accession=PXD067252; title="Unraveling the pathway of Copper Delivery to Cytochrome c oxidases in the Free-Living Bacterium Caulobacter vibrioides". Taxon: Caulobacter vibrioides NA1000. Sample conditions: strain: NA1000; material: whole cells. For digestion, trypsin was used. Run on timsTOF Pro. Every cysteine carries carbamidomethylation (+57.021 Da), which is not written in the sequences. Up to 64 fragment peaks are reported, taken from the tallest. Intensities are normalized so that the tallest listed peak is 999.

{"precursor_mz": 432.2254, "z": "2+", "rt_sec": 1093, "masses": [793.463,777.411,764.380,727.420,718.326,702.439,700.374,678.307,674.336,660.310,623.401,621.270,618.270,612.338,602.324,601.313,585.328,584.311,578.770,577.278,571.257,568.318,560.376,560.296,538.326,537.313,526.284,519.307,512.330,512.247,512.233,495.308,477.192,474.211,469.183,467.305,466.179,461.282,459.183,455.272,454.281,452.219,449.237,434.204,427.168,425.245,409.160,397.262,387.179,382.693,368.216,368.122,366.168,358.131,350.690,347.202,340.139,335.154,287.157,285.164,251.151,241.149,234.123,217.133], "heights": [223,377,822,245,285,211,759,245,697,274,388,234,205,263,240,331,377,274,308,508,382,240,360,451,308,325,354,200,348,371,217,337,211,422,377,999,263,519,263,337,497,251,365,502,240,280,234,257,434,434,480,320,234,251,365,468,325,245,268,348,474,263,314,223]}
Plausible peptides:
1) VYM[+15.9949]GHLK (90%)
Mods: oxidation on M3
Elemental formula: C39H62N10O10S
Calculated mass: 862.4371 Da
Mass error: -1.0 ppm
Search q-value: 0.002
Organism: Caulobacter vibrioides
Observed mass: 862.436 Da
Order not shown by the fragments: H5-K7
Peak labels: 382.693 (y(6)²⁺), 397.262 (y(3)), 454.281 (y(4)), 601.313 (y(5)), 764.380 (y(6))
Likely interfering peptide: RQPLKPEICR, charge 3, m/z 432.91; its peaks: 335.154 (y(2)), 495.308 (b(4)), 577.278 (y(4)), 623.401 (b(5)), 674.336 (y(5))